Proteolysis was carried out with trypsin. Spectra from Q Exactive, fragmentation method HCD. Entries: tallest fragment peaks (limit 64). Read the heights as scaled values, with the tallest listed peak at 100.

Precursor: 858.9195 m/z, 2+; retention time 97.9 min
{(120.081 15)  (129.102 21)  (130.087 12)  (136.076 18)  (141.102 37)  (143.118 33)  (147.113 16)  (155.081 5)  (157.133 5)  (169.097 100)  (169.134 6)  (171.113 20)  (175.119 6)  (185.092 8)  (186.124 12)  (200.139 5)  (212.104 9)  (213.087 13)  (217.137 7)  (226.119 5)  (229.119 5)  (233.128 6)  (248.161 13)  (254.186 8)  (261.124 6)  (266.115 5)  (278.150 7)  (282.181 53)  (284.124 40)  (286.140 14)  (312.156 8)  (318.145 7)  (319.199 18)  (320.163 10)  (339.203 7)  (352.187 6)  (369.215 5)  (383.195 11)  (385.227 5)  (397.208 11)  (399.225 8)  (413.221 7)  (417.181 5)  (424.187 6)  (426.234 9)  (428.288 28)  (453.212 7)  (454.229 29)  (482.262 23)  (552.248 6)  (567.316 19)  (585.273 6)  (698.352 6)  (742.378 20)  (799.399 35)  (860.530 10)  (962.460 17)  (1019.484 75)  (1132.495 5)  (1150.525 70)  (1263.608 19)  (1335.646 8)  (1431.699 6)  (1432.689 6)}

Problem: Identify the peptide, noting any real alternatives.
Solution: GLDPAIMGYGPYYATK
Probability correct: 99%
Next best: none

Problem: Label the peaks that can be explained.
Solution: y1-18 = 129.102; y1-17 = 130.087; imm(Y) = 136.076; internal PA-28 = 141.102; a2 = 143.118; y1 = 147.113; internal GP = 155.081; internal PA = 169.097; b2 = 171.113; internal DP-28 = 185.092; internal DP = 213.087; internal LD = 229.119; internal PY-28 = 233.128; y2 = 248.161; internal PY = 261.124; internal PAI = 282.181; internal DPA = 284.124; b3 = 286.140; internal YGP = 318.145; y3 = 319.199; b4 = 383.195; internal LDPA = 397.208; internal PAIM = 413.221; internal PYY = 424.187; a5 = 426.234; b5 = 454.229; y4 = 482.262; b6 = 567.316; b7 = 698.352; y6 = 742.378; y7 = 799.399; y8 = 962.460; y9 = 1019.484; y10 = 1150.525; y11 = 1263.608; y13 = 1431.699

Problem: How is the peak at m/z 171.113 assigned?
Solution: The peak at m/z 171.113 is the ion b2, which here means the first 2 residues (GL), charge 1+.